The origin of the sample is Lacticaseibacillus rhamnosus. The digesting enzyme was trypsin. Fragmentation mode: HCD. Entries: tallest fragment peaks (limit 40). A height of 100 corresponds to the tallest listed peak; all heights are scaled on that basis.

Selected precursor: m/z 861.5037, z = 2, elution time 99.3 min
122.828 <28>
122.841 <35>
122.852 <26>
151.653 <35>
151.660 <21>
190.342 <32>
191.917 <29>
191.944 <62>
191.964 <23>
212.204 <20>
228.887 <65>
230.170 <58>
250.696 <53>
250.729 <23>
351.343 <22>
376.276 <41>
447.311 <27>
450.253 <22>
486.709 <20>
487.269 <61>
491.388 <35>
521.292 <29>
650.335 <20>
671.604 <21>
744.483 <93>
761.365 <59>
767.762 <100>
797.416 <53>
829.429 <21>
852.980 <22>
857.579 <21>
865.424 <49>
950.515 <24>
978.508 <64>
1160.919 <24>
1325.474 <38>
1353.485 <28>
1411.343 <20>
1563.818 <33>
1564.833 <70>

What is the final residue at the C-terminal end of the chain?
Residue: lysine (K).

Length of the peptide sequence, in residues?
The peptide has 12 residues.

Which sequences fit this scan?
  [TMT6plex]-GYAETNLPSIAK[TMT6plex] (confidence 90%)

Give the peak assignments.
230.17 -> intact tag, 376.28 -> y_1, 447.31 -> y_2, 450.25 -> b_2, 521.29 -> b_3, 650.34 -> b_4, 744.48 -> y_5, 852.98 -> precursor-NH3++, 865.42 -> b_6, 950.52 -> a_7, 978.51 -> b_7

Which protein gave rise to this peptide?
TetR family transcriptional regulator (CYJ91_06090, A0AAP8LW63), residues 22 to 33; it is shared, with other genes numbering 3.

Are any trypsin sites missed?
Count: 0.

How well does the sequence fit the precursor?
Theoretical m/z = 861.4955, thus error = +9.5 ppm.

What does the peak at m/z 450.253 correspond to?
The identity of the m/z 450.253 peak is b_2: the first 2 residues (GY), charge 1+.